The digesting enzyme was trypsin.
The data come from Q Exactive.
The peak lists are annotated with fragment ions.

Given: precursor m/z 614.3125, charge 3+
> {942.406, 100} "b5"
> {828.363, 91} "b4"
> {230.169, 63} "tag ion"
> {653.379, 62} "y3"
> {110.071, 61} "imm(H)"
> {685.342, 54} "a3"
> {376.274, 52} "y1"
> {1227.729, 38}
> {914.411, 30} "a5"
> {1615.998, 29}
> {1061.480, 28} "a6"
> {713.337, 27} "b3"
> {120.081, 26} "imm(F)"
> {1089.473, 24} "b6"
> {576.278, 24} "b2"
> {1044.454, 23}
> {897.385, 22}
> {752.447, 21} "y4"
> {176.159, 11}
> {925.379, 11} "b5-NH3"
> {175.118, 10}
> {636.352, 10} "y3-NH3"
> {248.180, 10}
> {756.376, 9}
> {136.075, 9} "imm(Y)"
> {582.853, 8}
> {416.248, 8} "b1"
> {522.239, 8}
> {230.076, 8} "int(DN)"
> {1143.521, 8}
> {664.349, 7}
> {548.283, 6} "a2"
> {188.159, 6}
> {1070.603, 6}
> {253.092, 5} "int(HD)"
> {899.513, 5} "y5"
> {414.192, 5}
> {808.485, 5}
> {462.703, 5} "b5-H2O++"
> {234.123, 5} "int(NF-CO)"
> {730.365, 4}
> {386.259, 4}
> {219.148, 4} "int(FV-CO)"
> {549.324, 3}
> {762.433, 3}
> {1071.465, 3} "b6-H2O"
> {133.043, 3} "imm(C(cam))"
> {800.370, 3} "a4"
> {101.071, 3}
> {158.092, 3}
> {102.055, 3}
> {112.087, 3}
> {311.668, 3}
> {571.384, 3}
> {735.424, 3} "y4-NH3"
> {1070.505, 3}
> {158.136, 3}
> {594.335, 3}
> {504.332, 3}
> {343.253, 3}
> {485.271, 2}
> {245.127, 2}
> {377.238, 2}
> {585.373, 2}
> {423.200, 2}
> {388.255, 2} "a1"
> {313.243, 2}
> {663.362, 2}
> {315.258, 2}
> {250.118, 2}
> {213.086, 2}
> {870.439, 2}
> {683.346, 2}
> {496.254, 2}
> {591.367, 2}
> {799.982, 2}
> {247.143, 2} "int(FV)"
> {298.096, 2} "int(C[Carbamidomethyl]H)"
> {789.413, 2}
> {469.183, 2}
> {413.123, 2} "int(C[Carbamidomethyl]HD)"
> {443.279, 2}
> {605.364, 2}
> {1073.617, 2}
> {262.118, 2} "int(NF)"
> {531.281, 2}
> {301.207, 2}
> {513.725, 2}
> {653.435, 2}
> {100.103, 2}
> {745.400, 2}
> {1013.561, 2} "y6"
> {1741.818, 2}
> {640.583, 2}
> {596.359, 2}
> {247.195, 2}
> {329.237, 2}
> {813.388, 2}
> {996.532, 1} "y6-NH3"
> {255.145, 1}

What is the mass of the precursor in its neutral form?
The neutral mass is 1839.916 Da, from (m/z − 1.00728) × 3.

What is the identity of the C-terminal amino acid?
K = lysine.

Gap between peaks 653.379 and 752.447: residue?
Here the gap is 99.068, a match for valine (V) with its residue mass of 99.068.

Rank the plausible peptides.
[TMT6plex]-WC[Carbamidomethyl]HDNFVNYK[TMT6plex] (confidence 99%)

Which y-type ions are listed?
y1, y3, y4, y5 and y6.